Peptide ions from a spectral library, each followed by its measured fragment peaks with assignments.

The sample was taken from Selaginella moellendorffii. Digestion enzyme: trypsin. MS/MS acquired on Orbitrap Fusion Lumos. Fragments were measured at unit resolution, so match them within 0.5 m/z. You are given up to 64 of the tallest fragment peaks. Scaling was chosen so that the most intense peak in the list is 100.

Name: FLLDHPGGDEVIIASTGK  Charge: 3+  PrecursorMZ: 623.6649
233.19 ... 6%; 261.30 ... 5% <b2>; 392.27 ... 6% <y4>
463.33 ... 15% <y5>; 464.30 ... 6% <y5 iso1>; 476.90 ... 4% <b9++>
494.51 ... 8%; 504.37 ... 5%; 517.25 ... 5% <y10++>
533.50 ... 5%; 537.16 ... 5%; 561.65 ... 7%
566.86 ... 5%; 567.97 ... 16%; 568.88 ... 5%
571.39 ... 23%; 576.57 ... 27% <y6>; 577.48 ... 8% <y6 iso1>
578.58 ... 5%; 581.98 ... 4%; 588.22 ... 4%
589.35 ... 5%; 591.21 ... 28% <b11++>; 591.93 ... 5%
600.71 ... 5%; 603.09 ... 14%; 605.22 ... 7%
606.40 ... 24%; 607.41 ... 5%; 608.98 ... 8%
611.67 ... 6%; 612.45 ... 5%; 614.25 ... 17%
615.14 ... 24%; 616.13 ... 4%; 617.48 ... 4%
647.49 ... 16% <b12++>; 648.10 ... 8%; 653.19 ... 4%
674.86 ... 5%; 682.68 ... 5%; 689.69 ... 24% <y7>
690.73 ... 13% <y7 iso1>; 691.88 ... 7%; 703.81 ... 13% <b13++>
704.68 ... 7%; 720.91 ... 4%; 739.88 ... 12%
744.18 ... 6%; 746.67 ... 6%; 748.88 ... 10%
767.17 ... 5%; 788.66 ... 4% <y8>; 802.78 ... 6%
805.25 ... 100% <y16++>; 806.23 ... 19%; 806.95 ... 4%
813.81 ... 4%; 851.41 ... 43%; 852.32 ... 13%
862.04 ... 4%; 946.85 ... 4%; 1180.91 ... 6% <b11>
1181.83 ... 4% <b11 iso1>
Probability: 0.99

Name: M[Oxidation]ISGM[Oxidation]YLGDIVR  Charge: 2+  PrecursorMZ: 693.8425
233.16 ... 13%; 541.38 ... 14%; 545.02 ... 14%
552.56 ... 16% <b5>; 559.40 ... 49% <y5>; 560.51 ... 14% <y5 iso1>
571.78 ... 10%; 590.62 ... 12%; 593.21 ... 10%
613.78 ... 12%; 627.54 ... 11%; 630.19 ... 18%
635.47 ... 11%; 640.85 ... 11%; 651.37 ... 10%
657.21 ... 11%; 658.66 ... 12%; 661.90 ... 38%
662.53 ... 39%; 663.50 ... 11%; 664.48 ... 11%
665.49 ... 16%; 667.22 ... 19%; 668.19 ... 24%
669.50 ... 21%; 671.28 ... 12%; 672.39 ... 33%
673.31 ... 28%; 674.41 ... 25%; 675.62 ... 44%
676.64 ... 27%; 678.76 ... 17%; 681.85 ... 41%
682.90 ... 19%; 684.33 ... 59%; 685.20 ... 72% <precursor-H2O++>
715.57 ... 11% <b6>; 731.55 ... 12%; 732.68 ... 12%
764.69 ... 11%; 773.65 ... 11%; 777.89 ... 11%
796.68 ... 13%; 828.59 ... 18% <b7>; 835.74 ... 26% <y7>
837.01 ... 17%; 846.60 ... 15%; 852.80 ... 21%
859.11 ... 16%; 872.64 ... 12%; 873.64 ... 11%
874.78 ... 11%; 890.86 ... 12%; 910.75 ... 11%
927.26 ... 11%; 968.05 ... 15%; 972.86 ... 14%
982.72 ... 16% <y8>; 1039.77 ... 35% <y9>; 1043.86 ... 11%
1113.75 ... 11% <b10>; 1126.79 ... 100% <y10>; 1127.91 ... 39% <y10 iso1>
1155.88 ... 16%
Probability: 0.99

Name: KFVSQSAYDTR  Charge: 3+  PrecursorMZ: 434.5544
276.23 ... 11% <y2 or b2>; 277.70 ... 14% <y4++>; 286.73 ... 6%
313.40 ... 9% <y5++>; 330.54 ... 6%; 339.33 ... 9% <b6++>
351.65 ... 7%; 352.39 ... 5%; 356.64 ... 11% <y6++>
357.32 ... 10%; 360.88 ... 8%; 365.89 ... 83% <b7-H2O++>
366.73 ... 5%; 374.94 ... 46% <b7++>; 376.15 ... 4%
391.32 ... 20% <y3>; 392.40 ... 5% <y3 iso1>; 415.02 ... 5%
416.13 ... 4%; 417.34 ... 11%; 422.30 ... 5%
423.21 ... 91%; 425.03 ... 14%; 426.13 ... 12%
426.81 ... 8%; 427.98 ... 5%; 428.69 ... 8%
447.56 ... 5%; 456.48 ... 12% <b8++>; 464.38 ... 5% <y8++>
503.13 ... 4%; 505.04 ... 18% <b9-H2O++ or y9-H2O++>; 515.47 ... 5%
527.52 ... 6%; 536.46 ... 4%; 544.03 ... 8%
545.19 ... 4%; 546.10 ... 4%; 552.02 ... 22%
554.38 ... 100% <y4>; 555.40 ... 32% <y4 iso1>; 556.47 ... 5%
566.24 ... 13%; 573.49 ... 5%; 578.69 ... 8%
580.06 ... 16%; 581.05 ... 4%; 584.09 ... 4%
590.50 ... 8% <b5>; 591.47 ... 4% <b5 iso1>; 594.59 ... 12%
602.16 ... 5%; 616.51 ... 7%; 625.45 ... 10% <y5>
626.42 ... 4% <y5 iso1>; 628.48 ... 18%; 659.51 ... 6% <b6-H2O>
677.52 ... 11% <b6>; 678.57 ... 5% <b6 iso1>; 712.47 ... 10% <y6>
713.48 ... 5% <y6 iso1>; 741.59 ... 5%; 748.56 ... 15% <b7>
749.59 ... 8% <b7 iso1>
Probability: 0.98